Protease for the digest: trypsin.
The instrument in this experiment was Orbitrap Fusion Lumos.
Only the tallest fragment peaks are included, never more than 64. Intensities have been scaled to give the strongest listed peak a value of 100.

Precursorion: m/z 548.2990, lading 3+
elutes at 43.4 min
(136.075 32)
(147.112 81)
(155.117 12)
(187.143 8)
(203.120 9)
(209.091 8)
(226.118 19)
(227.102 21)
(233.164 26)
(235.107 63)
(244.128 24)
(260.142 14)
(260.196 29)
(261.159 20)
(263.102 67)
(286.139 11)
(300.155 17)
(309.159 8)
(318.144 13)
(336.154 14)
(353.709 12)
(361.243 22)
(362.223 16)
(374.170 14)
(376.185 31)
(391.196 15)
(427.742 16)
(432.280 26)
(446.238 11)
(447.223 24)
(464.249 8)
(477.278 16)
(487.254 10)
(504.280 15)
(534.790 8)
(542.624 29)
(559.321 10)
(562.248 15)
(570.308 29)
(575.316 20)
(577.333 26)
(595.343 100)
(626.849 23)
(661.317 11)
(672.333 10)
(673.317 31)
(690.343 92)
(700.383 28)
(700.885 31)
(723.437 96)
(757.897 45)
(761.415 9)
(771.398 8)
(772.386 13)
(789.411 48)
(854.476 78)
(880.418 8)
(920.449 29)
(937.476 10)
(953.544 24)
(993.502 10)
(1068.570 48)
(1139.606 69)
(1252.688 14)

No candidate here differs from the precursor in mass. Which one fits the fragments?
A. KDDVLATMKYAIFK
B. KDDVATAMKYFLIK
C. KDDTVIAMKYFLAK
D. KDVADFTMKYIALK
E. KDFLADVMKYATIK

It's E: KDFLADVMKYATIK. In terms of matched b and y ions, the counts are 4 for A, 6 for B, 4 for C, 5 for D and 26 for E.

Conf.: almost certain
Marked peaks: 147.11 y1, 260.20 y2, 361.24 y3, 432.28 y4, 595.34 y5, 723.44 y6, 362.22 y6^2+, 854.48 y7, 427.74 y7^2+, 953.54 y8, 477.28 y8^2+, 1068.57 y9, 534.79 y9^2+, 1139.61 y10, 570.31 y10^2+, 1252.69 y11, 626.85 y11^2+, 700.38 y12^2+, 757.90 y13^2+, 244.13 b2, 391.20 b3, 504.28 b4, 575.32 b5, 690.34 b6, 789.41 b7, 920.45 b8, 577.33 y5-H2O, 353.71 y6-NH3^2+, 226.12 b2-H2O, 227.10 b2-NH3, 374.17 b3-NH3, 487.25 b4-NH3, 672.33 b6-H2O, 673.32 b6-NH3, 771.40 b7-H2O, 772.39 b7-NH3, 761.42 a7, 542.62 p-NH3^3+, 233.16 internal FL-CO, 235.11 internal YA, 260.14 internal MK, 261.16 internal FL, 263.10 internal DF, 286.14 internal ADV, 300.16 internal LAD, 318.14 internal YAT-H2O, 336.15 internal YAT, 376.19 internal DFL, 447.22 internal DFLA, 464.25 internal KYAT, 136.08 immonium Y, 700.89 y12^2+ iso1